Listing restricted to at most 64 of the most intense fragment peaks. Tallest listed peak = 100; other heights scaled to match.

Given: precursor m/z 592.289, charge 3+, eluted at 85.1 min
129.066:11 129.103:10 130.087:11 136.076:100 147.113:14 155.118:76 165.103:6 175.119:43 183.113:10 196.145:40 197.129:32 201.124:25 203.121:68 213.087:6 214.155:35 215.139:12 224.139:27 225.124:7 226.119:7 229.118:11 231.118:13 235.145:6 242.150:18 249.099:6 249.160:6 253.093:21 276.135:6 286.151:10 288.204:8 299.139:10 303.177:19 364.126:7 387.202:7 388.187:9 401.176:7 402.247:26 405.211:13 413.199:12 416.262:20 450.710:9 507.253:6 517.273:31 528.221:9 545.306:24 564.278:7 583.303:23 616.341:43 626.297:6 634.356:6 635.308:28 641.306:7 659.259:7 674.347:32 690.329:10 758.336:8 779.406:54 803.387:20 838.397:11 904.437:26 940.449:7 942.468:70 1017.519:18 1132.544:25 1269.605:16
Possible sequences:
1) VMFQHDLTEEEIQR, probability 99%
Molecular formula: C76H119N21O26S | Calculated mass: 1773.8356 Da | Bond coverage: 12 of 13 | From protein: Serine palmitoyltransferase 1 (sptl-1, P91079) | Organism: Caenorhabditis elegans | Order taken from the database: F3-Q4
Labelled peaks: a2+ at 203.121 | y1+ at 175.119 | y5+ at 674.347 | y10++ at 635.308 | y7+ at 904.437 | y9+ at 1132.544 | y4+ at 545.306 | y6+ at 803.387 | y3+ at 416.262 | y2+ at 303.177 | y8+ at 1017.519 | y10+ at 1269.605 | b2+ at 231.118 | y13++ at 838.397 | y2-NH3+ at 286.151 | y11-H2O++ at 690.329 | FQHD internal at 528.221 | b6+ at 758.336 | y10-H2O++ at 626.297

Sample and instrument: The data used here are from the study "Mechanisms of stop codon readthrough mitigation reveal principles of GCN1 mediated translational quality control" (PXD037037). The study's record names Caenorhabditis elegans and Homo sapiens. The enzyme used for digestion was trypsin. Instrument and fragmentation method: Q Exactive HF, HCD.